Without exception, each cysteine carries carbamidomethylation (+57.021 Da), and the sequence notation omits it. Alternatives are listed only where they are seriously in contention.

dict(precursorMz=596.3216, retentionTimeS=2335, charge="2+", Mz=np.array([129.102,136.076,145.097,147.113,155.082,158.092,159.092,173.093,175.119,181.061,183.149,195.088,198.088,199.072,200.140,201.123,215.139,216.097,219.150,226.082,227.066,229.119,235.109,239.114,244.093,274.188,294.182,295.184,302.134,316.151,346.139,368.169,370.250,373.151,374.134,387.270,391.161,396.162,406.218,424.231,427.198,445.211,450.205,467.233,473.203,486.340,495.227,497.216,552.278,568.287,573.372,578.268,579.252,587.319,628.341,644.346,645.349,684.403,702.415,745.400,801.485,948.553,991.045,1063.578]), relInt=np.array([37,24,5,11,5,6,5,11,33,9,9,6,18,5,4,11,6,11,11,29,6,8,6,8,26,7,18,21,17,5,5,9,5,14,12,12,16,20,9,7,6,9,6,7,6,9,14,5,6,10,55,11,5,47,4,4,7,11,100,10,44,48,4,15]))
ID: QDFVESVLVR (prob. 0.99)
Modified residues: none
Monoisotopic mass: 1190.6295 Da
Mass error: -0.7 ppm
Explained intensity: 57%
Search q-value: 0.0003
From protein: Target of Myb1 membrane trafficking protein (TOM1, O60784)
Position in protein: 92-101
Organism: Homo sapiens
Cleavage: one end was not made by the enzyme
Order not fixed by the main ion series: none
Assigned peaks: 702.415: y(6) | 573.372: y(5) | 948.553: y(8) | 587.319: p-H2O^2 | 801.485: y(7) | 175.119: y(1) | 226.082: b(2)-H2O | 244.093: b(2) | 391.161: b(3) | 1063.578: y(9) | 373.151: b(3)-H2O | 387.270: y(3) | 374.134: b(3)-NH3 | 684.403: y(6)-H2O | 201.123: int VE-CO | 216.097: a(2) | 486.340: y(4) | 229.119: int VE | 274.188: y(2) | 158.092: y(1)-NH3 | 227.066: b(2)-NH3 | 473.203: b(4)-NH3 | 316.151: int VES

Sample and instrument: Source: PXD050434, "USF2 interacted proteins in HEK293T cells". The sample was prepared from Homo sapiens. USF2 was identified as a repressor of lysosomal genes, and this study seeks its co-repressor complex. GFP-tagged USF2 was overexpressed in HEK293T cells and pulled down with GFP-Trap beads, and the co-purified proteins were identified by LC-MS/MS. Experimental condition: strain: HEK293T; material: cells; genotype: overexpression of GFP-USF2; treatment: GFP-Trap pull-down (bait GFP-USF2); extract: GFP-Trap eluate. Protein digestion was performed with trypsin. Measured on Orbitrap Exploris 240 (HCD).